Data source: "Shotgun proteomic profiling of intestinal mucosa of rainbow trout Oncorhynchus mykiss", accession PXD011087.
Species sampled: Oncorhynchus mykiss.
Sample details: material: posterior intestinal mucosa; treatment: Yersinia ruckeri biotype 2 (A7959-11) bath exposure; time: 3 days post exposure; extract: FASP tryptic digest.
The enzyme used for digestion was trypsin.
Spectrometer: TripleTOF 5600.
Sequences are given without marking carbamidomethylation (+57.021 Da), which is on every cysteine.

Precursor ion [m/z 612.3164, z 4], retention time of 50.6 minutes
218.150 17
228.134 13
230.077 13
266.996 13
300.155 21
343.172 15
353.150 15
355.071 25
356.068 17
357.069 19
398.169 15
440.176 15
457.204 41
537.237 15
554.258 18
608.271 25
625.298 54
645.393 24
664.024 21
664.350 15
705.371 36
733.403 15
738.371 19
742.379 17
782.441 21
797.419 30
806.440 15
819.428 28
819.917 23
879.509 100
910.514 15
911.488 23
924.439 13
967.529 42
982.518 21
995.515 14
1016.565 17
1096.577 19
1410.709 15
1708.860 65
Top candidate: NIDNPAIADIYTEHPHQVTVAK
ID confidence: 99%
Not ruled out: none found
Modified residues: none; Mass error: +3.1 ppm; Share of listed intensity explained: 65%; Cleavages seen: 13 of 21; Measured neutral mass: 2445.236 Da
Fragment ions:
218.150 17 y2
228.134 13 b2
230.077 13 int(DN)
266.996 13 unknown
300.155 21 int(IAD)
343.172 15 unknown
353.150 15 unknown
355.071 25 unknown
356.068 17 unknown
357.069 19 unknown
398.169 15 int(DNPA)
440.176 15 b4-NH3
457.204 41 b4
537.237 15 b5-NH3
554.258 18 b5
608.271 25 b6-NH3
625.298 54 b6
645.393 24 y6
664.024 21 y18³⁺
664.350 15 unknown
705.371 36 y12²⁺
733.403 15 unknown
738.371 19 b7
742.379 17 unknown
782.441 21 y7
797.419 30 unknown
806.440 15 unknown
819.428 28 y14²⁺
819.917 23 unknown
879.509 100 y8
910.514 15 unknown
911.488 23 y16²⁺
924.439 13 b9
967.529 42 unknown
982.518 21 unknown
995.515 14 y18²⁺
1016.565 17 y9
1096.577 19 unknown
1410.709 15 unknown
1708.860 65 y15